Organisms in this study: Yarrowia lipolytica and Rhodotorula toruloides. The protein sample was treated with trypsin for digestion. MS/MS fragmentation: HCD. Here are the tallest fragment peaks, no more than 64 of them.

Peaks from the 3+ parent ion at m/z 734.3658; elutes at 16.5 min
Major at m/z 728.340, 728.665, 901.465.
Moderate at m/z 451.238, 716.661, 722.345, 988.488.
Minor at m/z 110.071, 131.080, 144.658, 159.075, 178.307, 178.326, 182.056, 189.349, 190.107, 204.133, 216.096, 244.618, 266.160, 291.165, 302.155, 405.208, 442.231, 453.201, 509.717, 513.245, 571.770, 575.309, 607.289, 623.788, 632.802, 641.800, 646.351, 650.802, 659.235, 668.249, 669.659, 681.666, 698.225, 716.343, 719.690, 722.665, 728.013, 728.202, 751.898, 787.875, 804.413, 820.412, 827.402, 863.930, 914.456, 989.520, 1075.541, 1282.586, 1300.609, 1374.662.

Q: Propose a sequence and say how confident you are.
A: SASQTSHKPTTSSPASAAVNSGK (99%)

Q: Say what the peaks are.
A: 901.47 [y10], 451.24 [y10++], 988.49 [y11], 914.46 [y19++], 650.80 [b13++], 804.41 [y9], 641.80 [b13-H2O++], 681.67 [y21+++], 131.08 [a2], 1075.54 [y12], 1300.61 [b13], 827.40 [b8], 405.21 [y4], 646.35 [y7], 716.34 [y8-NH3], 575.31 [y6], 1374.66 [y15], 159.08 [b2], 442.23 [y10-H2O++], 1282.59 [b13-H2O], 820.41 [y17++], 751.90 [y16++], 863.93 [y18++], 513.25 [b10++], 607.29 [b12++], 291.17 [y3], 204.13 [y2], 110.07 [imm H]